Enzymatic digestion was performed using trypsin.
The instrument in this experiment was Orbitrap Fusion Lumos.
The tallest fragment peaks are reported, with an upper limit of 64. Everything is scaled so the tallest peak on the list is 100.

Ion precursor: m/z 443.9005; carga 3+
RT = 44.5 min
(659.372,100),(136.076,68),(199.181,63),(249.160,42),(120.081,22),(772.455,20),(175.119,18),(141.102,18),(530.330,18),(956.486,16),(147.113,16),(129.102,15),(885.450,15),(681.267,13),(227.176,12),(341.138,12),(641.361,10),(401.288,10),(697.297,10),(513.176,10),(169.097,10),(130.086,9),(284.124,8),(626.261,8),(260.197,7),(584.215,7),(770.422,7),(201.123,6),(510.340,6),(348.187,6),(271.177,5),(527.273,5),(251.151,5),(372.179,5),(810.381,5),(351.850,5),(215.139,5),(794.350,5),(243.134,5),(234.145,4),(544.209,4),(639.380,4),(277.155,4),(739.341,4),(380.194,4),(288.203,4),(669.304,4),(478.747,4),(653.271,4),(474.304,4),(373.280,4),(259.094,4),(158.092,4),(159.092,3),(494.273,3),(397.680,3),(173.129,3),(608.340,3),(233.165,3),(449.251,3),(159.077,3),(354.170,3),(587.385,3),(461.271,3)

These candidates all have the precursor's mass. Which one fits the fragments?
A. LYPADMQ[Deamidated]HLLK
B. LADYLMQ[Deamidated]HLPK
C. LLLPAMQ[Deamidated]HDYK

(A)

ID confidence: confident, 99%
Fragment assignments: y1-H2O+ (129.102) | y1-NH3+ (130.086) | imm(Y) (136.076) | y1+ (147.113) | a2+ (249.160) | y2+ (260.197) | b2+ (277.155) | PAD internal (284.124) | y9+++ (351.850) | y3+ (373.280) | Q[Deamidated]HL internal (380.194) | y8++ (478.747) | y4+ (510.340) | DMQ[Deamidated]H internal (513.176) | y9++ (527.273) | PADMQ[Deamidated] internal (544.209) | y5+ (639.380) | PADMQ[Deamidated]H internal (681.267) | y6+ (770.422) | y7+ (885.450) | y8+ (956.486)